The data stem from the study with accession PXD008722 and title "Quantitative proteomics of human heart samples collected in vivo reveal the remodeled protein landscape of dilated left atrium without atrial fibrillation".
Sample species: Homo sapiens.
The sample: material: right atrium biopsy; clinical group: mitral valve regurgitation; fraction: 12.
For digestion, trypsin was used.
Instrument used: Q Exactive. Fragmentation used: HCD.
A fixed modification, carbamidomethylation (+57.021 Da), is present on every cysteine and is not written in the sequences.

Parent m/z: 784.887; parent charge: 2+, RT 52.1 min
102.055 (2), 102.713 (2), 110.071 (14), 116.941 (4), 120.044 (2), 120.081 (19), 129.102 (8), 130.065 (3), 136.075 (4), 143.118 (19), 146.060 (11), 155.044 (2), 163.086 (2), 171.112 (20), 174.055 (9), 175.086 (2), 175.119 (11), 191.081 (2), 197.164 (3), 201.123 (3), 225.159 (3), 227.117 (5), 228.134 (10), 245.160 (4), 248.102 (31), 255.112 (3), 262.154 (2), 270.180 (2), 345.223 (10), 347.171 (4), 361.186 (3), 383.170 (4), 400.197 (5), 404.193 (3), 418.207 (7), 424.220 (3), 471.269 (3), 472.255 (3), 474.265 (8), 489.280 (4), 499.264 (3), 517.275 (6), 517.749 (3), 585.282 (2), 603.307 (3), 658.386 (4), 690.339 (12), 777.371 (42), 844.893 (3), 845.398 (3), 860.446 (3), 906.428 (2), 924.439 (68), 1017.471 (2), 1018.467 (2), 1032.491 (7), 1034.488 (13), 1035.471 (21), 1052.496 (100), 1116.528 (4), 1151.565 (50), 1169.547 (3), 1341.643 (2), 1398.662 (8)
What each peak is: 175.119 = y1; 345.223 = y3; 474.265 = y4; 603.307 = y5; 690.339 = y6; 777.371 = y7; 924.439 = y8; 1052.496 = y9; 1151.565 = y10; 1341.643 = y11; 1398.662 = y12; 171.112 = b2; 228.134 = b3; 418.207 = b4; 517.275 = b5; 906.428 = y8-18; 1034.488 = y9-18; 1035.471 = y9-17; 517.749 = y9-18^2; 400.197 = b4-18; 499.264 = b5-18; 143.118 = a2; 489.280 = a5; 248.102 = GW[+3.9949] internal; 347.171 = GW[+3.9949]V internal; 361.186 = LGW[+3.9949] internal; 102.055 = Imm-E; 120.081 = Imm-F
Matches: {"GLGW[+3.9949]VQFSSEEGLR": "very likely, 90%"}
Molecular formula: C69H105N19O23 | Calculated mass: 1567.7631 Da | Backbone bonds with an ion: 11 of 13 | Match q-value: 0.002 | Taxon: Homo sapiens | Neutral mass: 1567.759 Da | Order taken from the database: G1-L2, G12-L13